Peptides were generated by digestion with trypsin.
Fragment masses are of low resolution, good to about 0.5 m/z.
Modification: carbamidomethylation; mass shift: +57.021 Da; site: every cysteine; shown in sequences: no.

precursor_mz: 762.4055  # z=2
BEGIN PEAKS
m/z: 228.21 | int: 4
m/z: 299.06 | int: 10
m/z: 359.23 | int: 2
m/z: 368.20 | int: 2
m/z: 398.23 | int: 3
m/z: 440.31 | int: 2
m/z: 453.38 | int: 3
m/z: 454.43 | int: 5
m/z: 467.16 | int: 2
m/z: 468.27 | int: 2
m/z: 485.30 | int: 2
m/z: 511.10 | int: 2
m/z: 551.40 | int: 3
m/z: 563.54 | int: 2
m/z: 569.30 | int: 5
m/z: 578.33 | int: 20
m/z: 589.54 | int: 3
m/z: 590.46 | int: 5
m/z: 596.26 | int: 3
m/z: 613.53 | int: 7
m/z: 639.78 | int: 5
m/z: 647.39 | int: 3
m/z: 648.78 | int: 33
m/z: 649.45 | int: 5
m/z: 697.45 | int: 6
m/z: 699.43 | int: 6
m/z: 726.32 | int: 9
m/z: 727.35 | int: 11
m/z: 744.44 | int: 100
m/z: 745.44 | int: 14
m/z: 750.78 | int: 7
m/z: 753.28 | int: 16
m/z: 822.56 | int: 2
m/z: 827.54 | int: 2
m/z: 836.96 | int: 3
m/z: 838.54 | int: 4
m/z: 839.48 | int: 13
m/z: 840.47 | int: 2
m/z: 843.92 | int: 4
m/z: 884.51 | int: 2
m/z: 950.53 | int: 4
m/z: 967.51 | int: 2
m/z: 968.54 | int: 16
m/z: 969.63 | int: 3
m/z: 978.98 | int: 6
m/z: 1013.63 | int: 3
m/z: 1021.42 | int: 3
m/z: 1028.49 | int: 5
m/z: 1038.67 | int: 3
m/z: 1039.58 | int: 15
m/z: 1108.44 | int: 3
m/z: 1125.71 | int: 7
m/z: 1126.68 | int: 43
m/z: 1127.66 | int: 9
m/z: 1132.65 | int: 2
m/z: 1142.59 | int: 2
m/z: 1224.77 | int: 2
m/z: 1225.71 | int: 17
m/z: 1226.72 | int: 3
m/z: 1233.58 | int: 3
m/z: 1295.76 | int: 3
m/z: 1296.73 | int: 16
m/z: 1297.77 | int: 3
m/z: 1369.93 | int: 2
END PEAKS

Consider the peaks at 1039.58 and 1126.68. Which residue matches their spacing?
The interval measures 87.10 and matches serine (S), residue mass 87.03.

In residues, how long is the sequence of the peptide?
A total of 14 residues.

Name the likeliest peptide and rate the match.
NIAVSAEAAQDYK[Label:13C(6)15N(2)]K[Label:13C(6)15N(2)] 99%

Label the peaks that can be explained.
y3 at 454.43; y4 at 569.30; y5 at 697.45; y7 at 839.48; y8 at 968.54; y9 at 1039.58; y10 at 1126.68; y11 at 1225.71; y11++ at 613.53; y12 at 1296.73; y12++ at 648.78; b2 at 228.21; b3 at 299.06; b4 at 398.23; b5 at 485.30; b9 at 827.54; b12 at 1233.58; y4-H2O at 551.40; y8-H2O at 950.53; b5-NH3 at 468.27; prec-H2O++ at 753.28; y7 M+1 at 840.47; y8 M+1 at 969.63; y10 M+1 at 1127.66; y11 M+1 at 1226.72; y12 M+1 at 1297.77

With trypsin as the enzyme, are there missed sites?
None.